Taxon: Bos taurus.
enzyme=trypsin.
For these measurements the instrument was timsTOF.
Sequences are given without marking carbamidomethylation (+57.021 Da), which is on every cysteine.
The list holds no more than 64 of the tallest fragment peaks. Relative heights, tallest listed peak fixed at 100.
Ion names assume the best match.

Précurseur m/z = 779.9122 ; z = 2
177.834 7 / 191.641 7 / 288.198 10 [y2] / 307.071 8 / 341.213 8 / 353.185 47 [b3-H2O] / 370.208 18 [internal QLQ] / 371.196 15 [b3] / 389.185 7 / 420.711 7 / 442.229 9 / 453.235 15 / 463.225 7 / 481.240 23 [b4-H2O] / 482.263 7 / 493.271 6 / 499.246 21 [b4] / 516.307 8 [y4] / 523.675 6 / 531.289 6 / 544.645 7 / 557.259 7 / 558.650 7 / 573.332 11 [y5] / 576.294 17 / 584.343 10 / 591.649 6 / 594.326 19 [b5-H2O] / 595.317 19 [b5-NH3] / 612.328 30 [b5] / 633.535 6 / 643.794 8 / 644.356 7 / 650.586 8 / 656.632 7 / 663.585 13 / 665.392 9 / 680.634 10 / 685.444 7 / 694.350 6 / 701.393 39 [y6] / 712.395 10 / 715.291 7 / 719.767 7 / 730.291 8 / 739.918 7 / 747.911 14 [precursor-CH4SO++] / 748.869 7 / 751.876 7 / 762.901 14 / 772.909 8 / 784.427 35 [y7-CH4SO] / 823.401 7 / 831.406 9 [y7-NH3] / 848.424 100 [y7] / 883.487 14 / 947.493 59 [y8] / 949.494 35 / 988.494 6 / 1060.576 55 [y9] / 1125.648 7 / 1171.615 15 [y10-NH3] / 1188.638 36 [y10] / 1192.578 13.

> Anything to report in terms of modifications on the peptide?
Yes, this peptide carries oxidation on M7.

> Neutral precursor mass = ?
1557.810 Da. Working: subtract the proton mass 1.00728 from the m/z, then multiply by 2.

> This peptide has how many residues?
Residues: 13.

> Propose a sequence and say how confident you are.
EQLQLVM(+15.99)QGDLIR
Est. probability: 0.99